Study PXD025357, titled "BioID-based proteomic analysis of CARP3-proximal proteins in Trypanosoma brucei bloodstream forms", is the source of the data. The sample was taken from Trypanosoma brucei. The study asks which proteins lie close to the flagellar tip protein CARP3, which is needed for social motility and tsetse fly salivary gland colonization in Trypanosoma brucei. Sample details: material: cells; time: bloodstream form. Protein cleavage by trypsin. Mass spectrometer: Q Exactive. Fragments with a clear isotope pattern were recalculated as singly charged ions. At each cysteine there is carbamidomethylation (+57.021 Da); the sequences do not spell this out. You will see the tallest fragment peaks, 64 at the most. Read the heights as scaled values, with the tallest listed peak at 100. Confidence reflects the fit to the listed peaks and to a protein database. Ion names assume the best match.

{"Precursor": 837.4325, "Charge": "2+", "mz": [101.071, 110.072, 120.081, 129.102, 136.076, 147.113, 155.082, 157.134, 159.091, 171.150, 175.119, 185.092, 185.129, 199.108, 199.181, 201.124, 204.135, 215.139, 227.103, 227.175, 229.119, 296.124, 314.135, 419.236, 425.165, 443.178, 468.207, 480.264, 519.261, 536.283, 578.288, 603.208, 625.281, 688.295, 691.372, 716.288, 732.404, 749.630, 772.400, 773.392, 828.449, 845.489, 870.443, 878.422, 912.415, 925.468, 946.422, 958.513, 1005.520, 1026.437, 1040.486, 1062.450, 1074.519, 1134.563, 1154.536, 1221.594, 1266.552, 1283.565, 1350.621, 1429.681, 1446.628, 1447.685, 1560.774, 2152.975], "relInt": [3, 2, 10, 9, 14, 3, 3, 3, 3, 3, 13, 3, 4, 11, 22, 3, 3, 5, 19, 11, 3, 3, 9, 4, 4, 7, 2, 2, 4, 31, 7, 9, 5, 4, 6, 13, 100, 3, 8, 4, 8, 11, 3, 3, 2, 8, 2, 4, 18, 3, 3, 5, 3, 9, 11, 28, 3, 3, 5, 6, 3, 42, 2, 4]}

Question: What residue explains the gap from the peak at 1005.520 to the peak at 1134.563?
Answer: The spacing of 129.043 matches glutamate (E), whose residue mass is 129.043.

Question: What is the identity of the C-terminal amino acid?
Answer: Arginine, R.

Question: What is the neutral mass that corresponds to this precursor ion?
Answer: 1672.850 Da = 2 × (m/z − 1.00728).

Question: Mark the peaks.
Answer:
175.119 → y1+
536.283 → y4+
732.404 → y6+
845.489 → y7+
1005.520 → y8+
1134.563 → y9+
1221.594 → y10+
1447.685 → y12+
1560.774 → y13+
227.175 → b2+
519.261 → y4-NH3+
1429.681 → y12-H2O+
199.181 → a2+
199.108 → internal-PT
227.103 → internal-PE
296.124 → internal-PES-H2O
314.135 → internal-PES
443.178 → internal-PESE
603.208 → internal-PESEC
716.288 → internal-PESECI
136.076 → immonium Y

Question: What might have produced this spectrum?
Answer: ILPESECIPVPTYR
Assignment confidence: 99%
Alternatives: none found

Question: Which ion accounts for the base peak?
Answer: Peak at m/z 732.404, assigned y6+: the last 6 residues (PVPTYR), charge 1+.

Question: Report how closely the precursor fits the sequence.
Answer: A theoretical m/z of 837.4320 puts the error at +0.6 ppm.